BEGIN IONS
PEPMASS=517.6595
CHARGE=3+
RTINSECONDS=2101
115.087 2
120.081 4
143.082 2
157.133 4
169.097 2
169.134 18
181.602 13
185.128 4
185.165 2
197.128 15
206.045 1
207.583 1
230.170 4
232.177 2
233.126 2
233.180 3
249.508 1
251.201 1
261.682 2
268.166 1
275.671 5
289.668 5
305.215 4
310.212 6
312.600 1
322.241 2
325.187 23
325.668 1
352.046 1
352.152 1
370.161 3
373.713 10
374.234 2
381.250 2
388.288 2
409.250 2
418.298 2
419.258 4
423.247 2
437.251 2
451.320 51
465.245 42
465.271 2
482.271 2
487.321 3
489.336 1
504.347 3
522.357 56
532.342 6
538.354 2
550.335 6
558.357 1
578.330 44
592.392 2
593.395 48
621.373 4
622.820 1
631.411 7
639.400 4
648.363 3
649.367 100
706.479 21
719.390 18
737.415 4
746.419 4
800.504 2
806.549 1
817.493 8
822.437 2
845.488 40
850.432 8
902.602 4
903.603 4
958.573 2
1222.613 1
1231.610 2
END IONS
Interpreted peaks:
m/z 451.32: y1 +K[+304.2071]
m/z 522.36: y2 +A
m/z 261.68: y2^2+
m/z 593.40: y3 +A
m/z 706.48: y4 +L
m/z 902.60: y6 +PV
m/z 487.32: y7^2+ +A
m/z 465.25: b1 +[+304.2071]-C[+57.0215]
m/z 578.33: b2 +I
m/z 649.37: b3 +A
m/z 746.42: b4 +P
m/z 845.49: b5 +V
m/z 958.57: b6 +L
m/z 504.35: y2-H2O
m/z 437.25: a1
m/z 550.34: a2
m/z 621.37: a3
m/z 817.49: a5
m/z 115.09: int AA-CO
m/z 143.08: int AA
m/z 157.13: int IA-CO
m/z 169.10: int AP
m/z 169.13: int PV-CO
m/z 185.13: int IA
m/z 197.13: int PV
m/z 268.17: int APV
m/z 310.21: int PVL
m/z 381.25: int IAPV
m/z 305.22: cleaved tag
m/z 903.60: y6 13C
Peptide: [+304.2071]-C[+57.0215]IAPVLAAK[+304.2071] [99%]
Modifications: a TMTpro tag on the N-terminus, carbamidomethylation on C1 and a TMTpro tag on K9 | Chemical formula: C58[13C]14H125N13[15N]4O17S | Calculated monoisotopic mass: 1549.9511 Da | Mass error: +3.6 ppm | Bond coverage: 8 of 8 | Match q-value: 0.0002 | Measured neutral mass: 1549.957 Da | Termini: one end was not made by the enzyme | Order taken from the database: none

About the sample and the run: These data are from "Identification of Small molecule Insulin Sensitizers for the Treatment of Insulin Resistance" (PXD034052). Biological source: Mus musculus. Recorded for this sample: multiplex: pooled TMTpro-16plex channels of mixed experimental conditions. The digestion used trypsin. The instrument was Orbitrap Eclipse, and the fragmentation method was HCD.